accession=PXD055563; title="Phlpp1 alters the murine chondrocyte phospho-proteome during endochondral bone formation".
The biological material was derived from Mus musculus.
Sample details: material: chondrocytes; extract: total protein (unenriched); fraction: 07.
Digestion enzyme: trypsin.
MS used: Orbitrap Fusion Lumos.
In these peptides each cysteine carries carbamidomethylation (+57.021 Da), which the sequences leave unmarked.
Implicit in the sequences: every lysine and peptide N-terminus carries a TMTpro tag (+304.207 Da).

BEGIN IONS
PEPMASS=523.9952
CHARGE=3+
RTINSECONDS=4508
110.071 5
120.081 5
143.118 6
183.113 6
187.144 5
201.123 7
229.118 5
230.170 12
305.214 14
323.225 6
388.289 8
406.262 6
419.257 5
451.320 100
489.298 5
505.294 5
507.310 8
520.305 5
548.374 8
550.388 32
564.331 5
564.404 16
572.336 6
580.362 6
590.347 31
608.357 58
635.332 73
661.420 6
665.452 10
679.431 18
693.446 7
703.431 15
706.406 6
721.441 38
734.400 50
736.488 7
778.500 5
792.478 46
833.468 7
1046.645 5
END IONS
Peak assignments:
- y1 +K, 451.320
- y2 +V, 550.388
- y3 +E, 679.431
- y4 +V, 778.500
- b1 +T, 406.262
- b2 +T, 507.310
- b3 +T, 608.357
- b4 +I, 721.441
- b5 +A, 792.478
- y3-H2O, 661.420
- y7-NH3, 1046.645
- b2-H2O, 489.298
- b3-H2O, 590.347
- b4-H2O, 703.431
- a3, 580.362
- a4, 693.446
- int. VE-CO, 201.123
- int. VE, 229.118
- whole tag, 305.214
Possible peptides:
1. TTTIAVEVK (0.99)
Modifications: only the fixed ones | Precursor error: +0.2 ppm | Backbone bonds with an ion: 8 of 8 | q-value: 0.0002 | Source protein: Vigilin (Hdlbp, Q8VDJ3) | Residues: 295-303 | Residues the ladder does not order: none